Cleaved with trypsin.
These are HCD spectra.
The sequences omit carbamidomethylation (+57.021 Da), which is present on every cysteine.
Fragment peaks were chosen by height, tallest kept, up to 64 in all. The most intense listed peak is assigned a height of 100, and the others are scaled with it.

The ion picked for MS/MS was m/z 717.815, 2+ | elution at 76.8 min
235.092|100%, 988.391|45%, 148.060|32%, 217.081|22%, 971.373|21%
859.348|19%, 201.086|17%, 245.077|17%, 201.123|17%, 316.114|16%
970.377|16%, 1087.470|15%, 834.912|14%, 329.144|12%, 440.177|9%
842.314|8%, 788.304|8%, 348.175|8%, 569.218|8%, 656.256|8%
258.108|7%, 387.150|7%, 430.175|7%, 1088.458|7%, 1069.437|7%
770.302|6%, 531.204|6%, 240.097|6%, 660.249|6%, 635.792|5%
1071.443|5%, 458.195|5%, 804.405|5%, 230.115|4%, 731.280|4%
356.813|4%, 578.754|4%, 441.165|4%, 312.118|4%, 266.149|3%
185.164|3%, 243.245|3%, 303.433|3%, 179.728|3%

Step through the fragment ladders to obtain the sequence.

The precursor has m/z 717.815 and charge 2+, which gives a neutral mass of 1433.615 Da.

The y ladder begins at 19.018 (water plus a proton) and is read from the C-terminus:
y1 148.060: +129.042 = E
y2 235.092: +87.032 = S
y3 348.175: +113.083 = L/I
Subtracting the last y ion from MH+: 1086.45 = a gap, not read here

b series, N-terminal end first, starting from the mass of a proton (1.007):
b2 258.108: +257.101 = possibly A + W, or C(+57.02) + P, or E + Q
b3 329.144: +71.036 = A
b4 458.195: +129.051 = E
b 788.304: +330.109 = a gap, not read here
b 859.348: +71.044 = A
b 988.391: +129.043 = E
b 1087.470: +99.079 = V
What remains between the final b ion and the whole peptide (MH+, less water)? 329.14 = a gap, not read here

Sequence with mass gaps: (257.101 Da)AE(330.109 Da)AEVLSE. Leu and Ile weigh the same, so both are written L.

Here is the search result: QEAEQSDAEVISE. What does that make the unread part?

Gap 257.101 -> QE (257.101)
Gap 330.109 -> QSD (330.118)
Total: 1433.616 Da calculated, 1433.615 Da from the precursor.

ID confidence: very high, 99%
Matched peaks: y1 = 148.060 | y2 = 235.092 | y3 = 348.175 | b2 = 258.108 | b3 = 329.144 | b4 = 458.195 | b7 = 788.304 | b8 = 859.348 | b9 = 988.391 | b10 = 1087.470 | y2-H2O = 217.081 | y10-H2O = 1088.458 | b2-H2O = 240.097 | b3-NH3 = 312.118 | b4-H2O = 440.177 | b4-NH3 = 441.165 | b5-NH3 = 569.218 | b6-NH3 = 656.256 | b7-H2O = 770.302 | b8-NH3 = 842.314 | b9-H2O = 970.377 | b9-NH3 = 971.373 | b10-H2O = 1069.437 | a2 = 230.115 | int. EA = 201.086 | int. IS = 201.123 | int. DAE = 316.114